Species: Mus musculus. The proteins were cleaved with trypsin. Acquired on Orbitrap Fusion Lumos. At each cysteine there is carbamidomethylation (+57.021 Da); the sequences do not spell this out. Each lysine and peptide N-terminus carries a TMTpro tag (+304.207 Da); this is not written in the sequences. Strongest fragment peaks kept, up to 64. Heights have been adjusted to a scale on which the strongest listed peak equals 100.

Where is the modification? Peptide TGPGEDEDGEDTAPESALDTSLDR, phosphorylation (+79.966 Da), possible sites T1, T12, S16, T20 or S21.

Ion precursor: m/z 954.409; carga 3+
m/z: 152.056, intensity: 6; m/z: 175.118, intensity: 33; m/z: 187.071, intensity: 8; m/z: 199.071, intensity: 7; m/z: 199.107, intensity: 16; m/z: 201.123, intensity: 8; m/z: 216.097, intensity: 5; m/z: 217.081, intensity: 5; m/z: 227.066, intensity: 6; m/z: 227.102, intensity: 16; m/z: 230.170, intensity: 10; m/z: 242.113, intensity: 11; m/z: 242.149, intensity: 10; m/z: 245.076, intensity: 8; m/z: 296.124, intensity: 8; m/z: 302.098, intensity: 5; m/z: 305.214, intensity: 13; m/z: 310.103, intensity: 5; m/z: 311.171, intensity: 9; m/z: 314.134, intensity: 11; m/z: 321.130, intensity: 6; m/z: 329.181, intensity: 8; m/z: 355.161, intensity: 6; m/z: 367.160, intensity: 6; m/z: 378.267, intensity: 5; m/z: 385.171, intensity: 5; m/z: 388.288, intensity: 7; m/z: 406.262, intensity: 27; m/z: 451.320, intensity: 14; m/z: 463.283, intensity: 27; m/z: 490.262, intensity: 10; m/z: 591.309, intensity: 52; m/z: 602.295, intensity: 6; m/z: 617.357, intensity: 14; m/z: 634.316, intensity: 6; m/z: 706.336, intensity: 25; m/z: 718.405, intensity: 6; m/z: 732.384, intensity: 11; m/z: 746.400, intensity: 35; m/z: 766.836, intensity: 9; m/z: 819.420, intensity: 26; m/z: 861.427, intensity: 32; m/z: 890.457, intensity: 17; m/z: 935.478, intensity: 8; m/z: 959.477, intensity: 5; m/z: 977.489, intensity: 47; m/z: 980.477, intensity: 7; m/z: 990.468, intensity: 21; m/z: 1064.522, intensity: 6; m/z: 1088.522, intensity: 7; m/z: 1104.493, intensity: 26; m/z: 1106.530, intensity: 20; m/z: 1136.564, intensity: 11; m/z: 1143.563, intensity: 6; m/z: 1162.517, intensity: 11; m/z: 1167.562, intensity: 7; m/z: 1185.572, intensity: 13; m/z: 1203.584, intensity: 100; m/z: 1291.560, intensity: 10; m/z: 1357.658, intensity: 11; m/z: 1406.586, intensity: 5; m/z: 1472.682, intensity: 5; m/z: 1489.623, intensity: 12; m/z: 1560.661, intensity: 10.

ion(s): y9 at 977.489, y10 at 1106.530 and y11 at 1203.584 | fits: T12 | does not fit: S16. Agreement with y5 at 591.309, y9 at 977.489 and y11 at 1203.584 is found for T12 but not for T20. When tested against y5 at 591.309, y9 at 977.489 and y11 at 1203.584, the placement at T12 holds and the placement at S21 does not. site: T12 | peptide: TGPGEDEDGEDT[Phospho]APESALDTSLDR.

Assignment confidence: firm
Peak annotations:
1203.584 y11
591.309 y5
977.489 y9
746.400 b5
175.118 y1
861.427 b6
463.283 b2
406.262 b1
819.420 y7
706.336 y6
990.468 b7
1106.530 y10
890.457 y8
199.107 int(PE-CO)
227.102 int(PE)
617.357 b4
1185.572 y11-H2O
305.214 tag ion
1489.623 b12-H3PO4
1162.517 b9
314.134 int(PES)
1357.658 y13-H3PO4
1291.560 b10
490.262 y4
1560.661 b13-H3PO4
245.076 int(ED)
201.123 int(SL)
187.071 int(GE)
296.124 int(PES-H2O)
199.071 int(ES-H2O)
1088.522 y10-H2O
602.295 y11(2+)
718.405 a5
227.066 int(ED-H2O)
1472.682 y14-H3PO4
385.171 int(APES)
1406.586 b11
959.477 y9-H2O
302.098 int(GED)
217.081 int(ES)
378.267 a1